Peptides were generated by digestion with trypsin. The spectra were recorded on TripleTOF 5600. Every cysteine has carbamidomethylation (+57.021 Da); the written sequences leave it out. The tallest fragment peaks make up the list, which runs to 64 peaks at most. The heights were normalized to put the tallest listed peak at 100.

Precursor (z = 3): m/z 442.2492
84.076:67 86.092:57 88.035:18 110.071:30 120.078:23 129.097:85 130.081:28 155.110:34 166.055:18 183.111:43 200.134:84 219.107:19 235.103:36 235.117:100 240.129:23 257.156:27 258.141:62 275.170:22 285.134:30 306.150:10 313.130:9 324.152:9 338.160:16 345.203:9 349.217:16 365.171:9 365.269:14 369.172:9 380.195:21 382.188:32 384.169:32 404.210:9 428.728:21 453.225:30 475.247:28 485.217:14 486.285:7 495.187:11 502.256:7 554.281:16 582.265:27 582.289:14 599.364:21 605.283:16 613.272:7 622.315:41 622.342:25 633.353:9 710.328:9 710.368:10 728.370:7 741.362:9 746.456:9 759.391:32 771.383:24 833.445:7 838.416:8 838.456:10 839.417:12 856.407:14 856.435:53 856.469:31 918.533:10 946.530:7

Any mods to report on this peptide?
No reportable modification.

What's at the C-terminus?
The residue is lysine (K).

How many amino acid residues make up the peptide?
The peptide is 11 residues long.

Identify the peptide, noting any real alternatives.
  NILKPHFAEQK: 99%

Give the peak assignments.
immonium H 110.07 | immonium F 120.08 | y2-NH3 258.14 | y2 275.17 | y6++ 380.20 | internal PHF 382.19 | y3 404.21 | internal PHFA 453.23 | y4 475.25 | internal PHFAE 582.27 | y5-NH3 605.28 | y5 622.32 | y6-H2O 741.36 | y6 759.39 | y7-H2O 838.42 | y7-NH3 839.42 | y7 856.44

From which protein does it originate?
L-lactate dehydrogenase (ldh, P13714), residues 308 to 318.